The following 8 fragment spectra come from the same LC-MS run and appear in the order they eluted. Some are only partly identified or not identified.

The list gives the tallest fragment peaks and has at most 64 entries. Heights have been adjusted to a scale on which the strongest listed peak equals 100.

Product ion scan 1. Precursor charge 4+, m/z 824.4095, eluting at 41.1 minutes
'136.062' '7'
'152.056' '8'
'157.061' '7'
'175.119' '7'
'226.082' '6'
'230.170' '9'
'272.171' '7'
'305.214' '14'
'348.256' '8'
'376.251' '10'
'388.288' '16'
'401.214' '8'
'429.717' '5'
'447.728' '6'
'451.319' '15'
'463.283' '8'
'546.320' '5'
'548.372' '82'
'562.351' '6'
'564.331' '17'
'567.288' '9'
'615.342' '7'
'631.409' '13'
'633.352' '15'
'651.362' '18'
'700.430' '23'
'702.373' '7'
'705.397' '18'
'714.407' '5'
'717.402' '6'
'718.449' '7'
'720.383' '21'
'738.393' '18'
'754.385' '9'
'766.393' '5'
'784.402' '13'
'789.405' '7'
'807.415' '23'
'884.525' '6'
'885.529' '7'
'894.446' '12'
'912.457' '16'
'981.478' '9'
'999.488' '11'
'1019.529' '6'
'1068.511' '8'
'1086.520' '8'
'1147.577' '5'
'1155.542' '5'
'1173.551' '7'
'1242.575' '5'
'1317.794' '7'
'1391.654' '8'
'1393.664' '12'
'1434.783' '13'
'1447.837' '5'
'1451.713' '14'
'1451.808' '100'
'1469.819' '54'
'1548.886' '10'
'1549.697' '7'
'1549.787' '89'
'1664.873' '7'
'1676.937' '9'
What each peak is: 451.32 y1, 548.37 y2, 1434.78 y7, 1664.87 y9, 376.25 b1, 463.28 b2, 564.33 b3, 651.36 b4, 738.39 b5, 912.46 b7, 999.49 b8, 1086.52 b9, 1173.55 b10, 631.41 y3-H3PO4, 546.32 b3-H2O, 633.35 b4-H2O, 720.38 b5-H2O, 807.42 b6-H2O, 894.45 b7-H2O, 981.48 b8-H2O, 1068.51 b9-H2O, 1155.54 b10-H2O, 1242.58 b11-H2O, 348.26 a1, 305.21 tag ion
ID: [+304.2071]-ASTSSSSSSSSNQQTEK[+304.2071]EGST[+79.9663]PK[+304.2071]
Estimated probability: 95%

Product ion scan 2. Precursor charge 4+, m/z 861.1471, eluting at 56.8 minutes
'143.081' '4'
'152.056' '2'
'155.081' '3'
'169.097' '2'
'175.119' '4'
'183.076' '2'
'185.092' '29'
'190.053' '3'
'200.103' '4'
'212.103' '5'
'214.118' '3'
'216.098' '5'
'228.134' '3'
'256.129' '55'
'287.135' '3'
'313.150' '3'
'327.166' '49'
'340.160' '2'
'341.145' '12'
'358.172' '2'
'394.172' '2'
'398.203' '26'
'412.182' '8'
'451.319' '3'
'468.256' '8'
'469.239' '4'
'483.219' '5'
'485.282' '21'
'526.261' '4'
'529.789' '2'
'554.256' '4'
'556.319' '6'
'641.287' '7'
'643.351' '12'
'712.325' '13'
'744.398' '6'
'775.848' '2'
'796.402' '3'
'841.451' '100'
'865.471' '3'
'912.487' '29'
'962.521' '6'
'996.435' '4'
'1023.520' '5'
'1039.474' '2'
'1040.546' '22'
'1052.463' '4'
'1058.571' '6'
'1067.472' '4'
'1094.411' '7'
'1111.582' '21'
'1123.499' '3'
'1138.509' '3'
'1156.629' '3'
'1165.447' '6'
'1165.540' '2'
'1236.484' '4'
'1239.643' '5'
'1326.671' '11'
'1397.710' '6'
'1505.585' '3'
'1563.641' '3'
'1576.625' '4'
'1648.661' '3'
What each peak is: 175.12 y1, 485.28 y5, 556.32 y6, 643.35 y7, 744.40 y8, 841.45 y9, 912.49 y10, 1040.55 y11, 1111.58 y12, 1239.64 y13, 1326.67 y14, 1397.71 y15, 185.09 b2, 256.13 b3, 327.17 b4, 398.20 b5, 469.24 b6, 526.26 b7, 468.26 y5-NH3, 1023.52 y11-NH3, 228.13 a3, 143.08 int(AA), 155.08 int(PG), 169.10 int(AP), 200.10 int(QA), 212.10 int(PGG), 214.12 int(AAA), 216.10 int(SQ), 287.14 int(ASQ), 313.15 int(SAPG), 341.15 int(PGGE), 358.17 int(AASQ), 412.18 int(PGGEA), 483.22 int(PGGEAA), 641.29 int(PREEE), 712.33 int(PREEEA)
ID: [+42.0106]-AAAAAAGSGT[+79.9663]PREEEAPGGEAAASQAQAPTSAPGGVR
Estimated probability: 65%
Alternative assignments: [+42.0106]-AAAAAAGS[+79.9663]GTPREEEAPGGEAAASQAQAPTSAPGGVR, probability 30%

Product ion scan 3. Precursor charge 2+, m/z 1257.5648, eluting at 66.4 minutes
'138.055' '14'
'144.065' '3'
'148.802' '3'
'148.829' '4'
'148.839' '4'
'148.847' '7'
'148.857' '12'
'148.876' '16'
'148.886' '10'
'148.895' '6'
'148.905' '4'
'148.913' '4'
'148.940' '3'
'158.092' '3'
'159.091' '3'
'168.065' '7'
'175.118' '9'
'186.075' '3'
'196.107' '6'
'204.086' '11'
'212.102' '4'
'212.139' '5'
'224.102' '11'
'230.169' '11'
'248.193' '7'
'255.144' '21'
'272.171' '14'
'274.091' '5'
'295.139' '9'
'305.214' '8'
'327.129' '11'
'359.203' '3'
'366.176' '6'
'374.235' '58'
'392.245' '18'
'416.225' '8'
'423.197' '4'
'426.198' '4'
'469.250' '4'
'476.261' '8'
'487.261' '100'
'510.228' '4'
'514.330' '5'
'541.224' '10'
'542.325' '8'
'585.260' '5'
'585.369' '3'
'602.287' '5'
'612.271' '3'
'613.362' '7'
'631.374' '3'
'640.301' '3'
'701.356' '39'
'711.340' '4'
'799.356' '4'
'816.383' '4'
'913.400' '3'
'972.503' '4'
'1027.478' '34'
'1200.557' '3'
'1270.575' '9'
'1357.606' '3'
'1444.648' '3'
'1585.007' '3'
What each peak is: 175.12 y1, 272.17 y2, 359.20 y3, 416.23 y4, 487.26 y5, 602.29 y6, 701.36 y7, 816.38 y8, 1027.48 y10, 1270.58 y12, 1357.61 y13, 1444.65 y14, 640.30 b3, 711.34 b4, 158.09 y1-NH3, 255.14 y2-NH3, 469.25 y5-H2O, 585.26 y6-NH3, 799.36 y8-NH3, 913.40 y9-NH3, 542.33 b3-H3PO4, 613.36 b4-H3PO4, 972.50 b8-H3PO4, 212.10 int(PN), 327.13 int(PND), 426.20 int(PNDV), 541.22 int(PNDVD), 159.09 Imm-W, 305.21 tag ion
ID: [+304.2071]-S[+79.9663]PAAGSSQSSGWPNDVDAGSPR
Estimated probability: 99%

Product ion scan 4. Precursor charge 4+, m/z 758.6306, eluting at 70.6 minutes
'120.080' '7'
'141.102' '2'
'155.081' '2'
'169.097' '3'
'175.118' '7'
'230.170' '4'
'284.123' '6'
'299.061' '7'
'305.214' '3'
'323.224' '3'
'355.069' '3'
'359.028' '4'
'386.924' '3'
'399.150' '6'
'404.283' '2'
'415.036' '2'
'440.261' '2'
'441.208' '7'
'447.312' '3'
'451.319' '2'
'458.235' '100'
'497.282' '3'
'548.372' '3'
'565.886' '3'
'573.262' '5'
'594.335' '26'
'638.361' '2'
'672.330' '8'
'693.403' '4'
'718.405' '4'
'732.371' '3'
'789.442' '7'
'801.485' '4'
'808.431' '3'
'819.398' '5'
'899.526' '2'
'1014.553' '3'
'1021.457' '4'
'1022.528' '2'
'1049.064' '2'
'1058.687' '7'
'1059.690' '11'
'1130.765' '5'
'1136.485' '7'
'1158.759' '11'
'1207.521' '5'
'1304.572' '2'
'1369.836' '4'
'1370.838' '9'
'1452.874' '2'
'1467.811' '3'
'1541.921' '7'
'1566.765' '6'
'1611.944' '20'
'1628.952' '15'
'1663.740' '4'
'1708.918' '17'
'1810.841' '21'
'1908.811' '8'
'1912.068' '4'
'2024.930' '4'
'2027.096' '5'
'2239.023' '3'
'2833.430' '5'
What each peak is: 175.12 y1, 458.24 y4, 573.26 y5, 672.33 y6, 819.40 y7, 1021.46 y9, 1136.49 y10, 1207.52 y11, 1304.57 y12, 447.31 b2++, 441.21 y4-NH3, 1059.69 b4-H3PO4, 1158.76 b5-H3PO4, 1370.84 b7-H3PO4, 899.53 b12-H3PO4++, 1014.55 b14-H3PO4++, 141.10 int(PA-CO), 155.08 int(PG), 169.10 int(PA), 284.12 int(PAD), 399.15 int(PADD), 120.08 Imm-F, 305.21 tag ion
ID: [+304.2071]-RK[+304.2071]PS[+79.9663]VPDTASPADDSFVDPGER
Estimated probability: 80%
Alternative assignments: [+304.2071]-RK[+304.2071]PSVPDTAS[+79.9663]PADDSFVDPGER, probability 15%

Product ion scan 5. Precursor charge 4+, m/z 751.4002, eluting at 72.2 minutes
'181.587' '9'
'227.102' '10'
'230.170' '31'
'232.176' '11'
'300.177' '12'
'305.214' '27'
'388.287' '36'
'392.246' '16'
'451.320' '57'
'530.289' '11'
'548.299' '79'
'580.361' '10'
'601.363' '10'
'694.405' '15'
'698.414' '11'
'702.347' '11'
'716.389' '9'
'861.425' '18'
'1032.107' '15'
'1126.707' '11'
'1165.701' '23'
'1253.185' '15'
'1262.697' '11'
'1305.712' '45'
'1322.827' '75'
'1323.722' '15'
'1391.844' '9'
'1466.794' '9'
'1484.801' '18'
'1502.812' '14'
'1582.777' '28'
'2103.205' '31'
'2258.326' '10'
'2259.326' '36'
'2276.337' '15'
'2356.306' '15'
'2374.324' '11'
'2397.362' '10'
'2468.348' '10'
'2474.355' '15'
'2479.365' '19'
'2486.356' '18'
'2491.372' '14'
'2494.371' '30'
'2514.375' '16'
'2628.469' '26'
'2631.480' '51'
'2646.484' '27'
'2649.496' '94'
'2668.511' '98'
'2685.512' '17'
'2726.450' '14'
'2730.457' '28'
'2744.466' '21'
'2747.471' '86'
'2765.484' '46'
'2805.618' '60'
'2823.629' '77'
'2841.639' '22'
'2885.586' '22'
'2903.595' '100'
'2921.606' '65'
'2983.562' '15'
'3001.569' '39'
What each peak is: 451.32 y1, 694.41 y3, 1126.71 y4, 1322.83 y6, 392.25 b1, 1391.84 y7-H3PO4, 1032.11 y13-H3PO4++, 2259.33 y15-H3PO4, 548.30 b3-H3PO4, 1582.78 b12-H3PO4, 305.21 tag ion
ID: [+304.2071]-SSS[+79.9663]PVTELTARS[+79.9663]PVK[+304.2071]QDK[+304.2071]
Estimated probability: 70%
Alternative assignments: [+304.2071]-SS[+79.9663]SPVTELTARS[+79.9663]PVK[+304.2071]QDK[+304.2071], probability 10%

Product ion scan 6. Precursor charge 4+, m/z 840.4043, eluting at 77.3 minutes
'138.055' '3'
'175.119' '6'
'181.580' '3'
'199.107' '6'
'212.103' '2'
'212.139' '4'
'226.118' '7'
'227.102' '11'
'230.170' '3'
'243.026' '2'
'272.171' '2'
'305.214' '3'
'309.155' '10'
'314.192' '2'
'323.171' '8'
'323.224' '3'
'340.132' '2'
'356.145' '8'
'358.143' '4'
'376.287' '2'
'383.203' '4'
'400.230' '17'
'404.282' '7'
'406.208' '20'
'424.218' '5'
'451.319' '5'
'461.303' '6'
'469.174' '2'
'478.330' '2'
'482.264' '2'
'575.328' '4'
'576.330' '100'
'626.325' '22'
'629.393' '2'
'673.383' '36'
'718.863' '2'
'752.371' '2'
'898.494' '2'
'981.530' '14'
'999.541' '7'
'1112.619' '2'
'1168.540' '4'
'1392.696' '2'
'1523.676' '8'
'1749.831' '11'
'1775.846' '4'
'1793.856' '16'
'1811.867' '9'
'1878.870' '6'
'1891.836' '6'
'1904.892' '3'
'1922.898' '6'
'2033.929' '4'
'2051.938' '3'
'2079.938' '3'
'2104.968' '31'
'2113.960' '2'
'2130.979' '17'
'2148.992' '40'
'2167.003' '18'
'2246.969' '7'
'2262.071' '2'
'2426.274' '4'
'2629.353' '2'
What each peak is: 175.12 y1, 400.23 y3, 626.33 y5, 1891.84 y16, 2246.97 y19, 404.28 b1, 461.30 b2, 576.33 b3, 673.38 b4, 898.49 b6, 999.54 b7, 1112.62 b8, 383.20 y3-NH3, 718.86 y13-H3PO4++, 1793.86 y16-H3PO4, 1922.90 y17-H3PO4, 2051.94 y18-H3PO4, 2148.99 y19-H3PO4, 2262.07 y20-H3PO4, 981.53 b7-H2O, 376.29 a1, 199.11 int(PE-CO), 226.12 int(PQ), 227.10 int(PE), 323.17 int(PPQ), 340.13 int(EPM-H2O), 356.15 int(PEE), 358.14 int(EPM), 424.22 int(PPQT), 305.21 tag ion
ID: [+304.2071]-VGDPPQTLPEEPMEVQGAERTS[+79.9663]PEPQR
Estimated probability: 90%
Alternative assignments: [+304.2071]-VGDPPQTLPEEPMEVQGAERT[+79.9663]SPEPQR, probability 10%

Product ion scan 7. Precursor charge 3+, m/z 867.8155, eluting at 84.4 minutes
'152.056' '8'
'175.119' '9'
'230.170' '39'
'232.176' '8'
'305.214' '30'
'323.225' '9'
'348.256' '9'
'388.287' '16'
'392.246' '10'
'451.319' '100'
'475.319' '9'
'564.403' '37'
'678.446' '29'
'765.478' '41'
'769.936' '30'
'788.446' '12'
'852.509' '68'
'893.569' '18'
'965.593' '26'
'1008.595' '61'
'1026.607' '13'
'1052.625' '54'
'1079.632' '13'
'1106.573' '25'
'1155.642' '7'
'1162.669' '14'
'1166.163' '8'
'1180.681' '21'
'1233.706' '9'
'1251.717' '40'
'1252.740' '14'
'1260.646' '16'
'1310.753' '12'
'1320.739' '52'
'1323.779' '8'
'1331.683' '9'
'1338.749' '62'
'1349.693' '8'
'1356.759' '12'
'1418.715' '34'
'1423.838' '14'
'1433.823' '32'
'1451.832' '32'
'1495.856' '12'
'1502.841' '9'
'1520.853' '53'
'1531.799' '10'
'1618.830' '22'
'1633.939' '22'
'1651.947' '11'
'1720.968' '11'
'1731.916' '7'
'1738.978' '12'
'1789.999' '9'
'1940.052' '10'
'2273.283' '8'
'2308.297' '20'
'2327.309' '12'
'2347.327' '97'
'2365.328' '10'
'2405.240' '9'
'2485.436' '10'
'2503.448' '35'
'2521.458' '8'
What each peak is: 451.32 y1, 564.40 y2, 678.45 y3, 765.48 y4, 852.51 y5, 965.59 y6, 1052.63 y7, 1252.74 y9, 1323.78 y10, 1495.86 y12, 392.25 b1, 1106.57 b4, 1349.69 b7, 893.57 b3-H3PO4, 1008.60 b4-H3PO4, 1079.63 b5-H3PO4, 1180.68 b6-H3PO4, 1260.65 b6-H2O, 1251.72 b7-H3PO4, 1331.68 b7-H2O, 1338.75 b8-H3PO4, 1418.72 b8-H2O, 1451.83 b9-H3PO4, 1531.80 b9-H2O, 1618.83 b10-H2O, 769.94 b10-H3PO4++, 1651.95 b11-H3PO4, 1731.92 b11-H2O, 1738.98 b12-H3PO4, 1940.05 b14-H3PO4, 305.21 tag ion
ID: [+304.2071]-SK[+304.2071]S[+79.9663]DATASISLSSNLK[+304.2071]
Estimated probability: 95%

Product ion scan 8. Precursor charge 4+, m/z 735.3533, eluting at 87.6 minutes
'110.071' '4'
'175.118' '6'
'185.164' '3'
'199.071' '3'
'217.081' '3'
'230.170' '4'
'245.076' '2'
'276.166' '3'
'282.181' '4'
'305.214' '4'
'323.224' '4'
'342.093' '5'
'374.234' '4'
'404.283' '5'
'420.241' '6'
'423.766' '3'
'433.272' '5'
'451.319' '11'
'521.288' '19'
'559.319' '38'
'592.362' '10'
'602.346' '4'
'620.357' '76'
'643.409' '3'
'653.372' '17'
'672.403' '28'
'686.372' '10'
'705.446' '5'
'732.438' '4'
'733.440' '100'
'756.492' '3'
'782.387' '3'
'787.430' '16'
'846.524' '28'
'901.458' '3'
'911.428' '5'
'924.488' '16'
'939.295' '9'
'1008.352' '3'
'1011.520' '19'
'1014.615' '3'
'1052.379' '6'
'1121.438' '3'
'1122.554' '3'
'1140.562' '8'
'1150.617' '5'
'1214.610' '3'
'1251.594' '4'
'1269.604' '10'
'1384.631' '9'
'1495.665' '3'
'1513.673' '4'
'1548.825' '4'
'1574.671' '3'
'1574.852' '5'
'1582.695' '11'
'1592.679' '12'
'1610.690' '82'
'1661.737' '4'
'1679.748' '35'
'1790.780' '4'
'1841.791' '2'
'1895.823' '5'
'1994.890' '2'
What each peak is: 175.12 y1, 276.17 y2, 559.32 y5, 672.40 y6, 787.43 y7, 924.49 y8, 1011.52 y9, 1140.56 y10, 1269.60 y11, 1384.63 y12, 1513.67 y13, 420.24 b1, 521.29 b2, 620.36 b3, 733.44 b4, 846.52 b5, 1122.55 y10-H2O, 1251.59 y11-H2O, 1495.67 y13-H2O, 1582.70 y14-H3PO4, 1679.75 y15-H3PO4, 1895.82 y17-H3PO4, 1994.89 y18-H3PO4, 602.35 b3-H2O, 1014.62 b7-H2O, 592.36 a3, 705.45 a4, 199.07 int(SE-H2O), 217.08 int(SE), 245.08 int(ED), 110.07 Imm-H, 305.21 tag ion
ID: [+304.2071]-DTVIIVSEPS[+79.9663]EDEESHDLPSVTR
Estimated probability: 95%
Alternative assignments: [+304.2071]-DTVIIVS[+79.9663]EPSEDEESHDLPSVTR, probability 5%

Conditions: organism=Mus musculus. Recorded for this sample: material: chondrocytes; extract: phosphopeptide enriched (Fe-NTA); fraction: 08. Proteins were subjected to digestion with trypsin. Data acquired on Orbitrap Fusion Lumos.